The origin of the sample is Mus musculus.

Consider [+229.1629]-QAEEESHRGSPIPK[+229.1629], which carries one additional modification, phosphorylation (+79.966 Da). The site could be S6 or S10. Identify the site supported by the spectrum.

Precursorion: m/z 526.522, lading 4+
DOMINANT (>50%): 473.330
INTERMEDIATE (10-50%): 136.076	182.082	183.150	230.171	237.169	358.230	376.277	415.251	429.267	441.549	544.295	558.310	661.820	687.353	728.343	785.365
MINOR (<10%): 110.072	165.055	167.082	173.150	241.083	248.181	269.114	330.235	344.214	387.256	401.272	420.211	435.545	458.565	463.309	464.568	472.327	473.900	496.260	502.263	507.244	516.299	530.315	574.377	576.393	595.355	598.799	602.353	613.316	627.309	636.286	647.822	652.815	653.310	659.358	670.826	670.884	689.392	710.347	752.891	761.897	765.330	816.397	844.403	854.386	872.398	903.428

The modification is placed on S10, which gives [+229.1629]-QAEEESHRGS[+79.9663]PIPK[+229.1629]. The site that agrees with b_8^2 at 598.799, b_9^2 at 627.309 and b_6 at 903.428 is S10 and not S6.

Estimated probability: 99%
Interpreted peaks:
110.072,H immonium
230.171,tag ion
237.169,y_2^2
330.235,a_1
358.230,b_1
376.277,y_1
401.272,a_2
429.267,b_2
473.330,y_2
530.315,a_3
558.310,b_3
595.355,y_9-H3PO4^2
598.799,b_8^2
627.309,b_9^2
659.358,a_4
661.820,b_10-H3PO4^2
687.353,b_4
710.347,b_11-H3PO4^2
816.397,b_5
903.428,b_6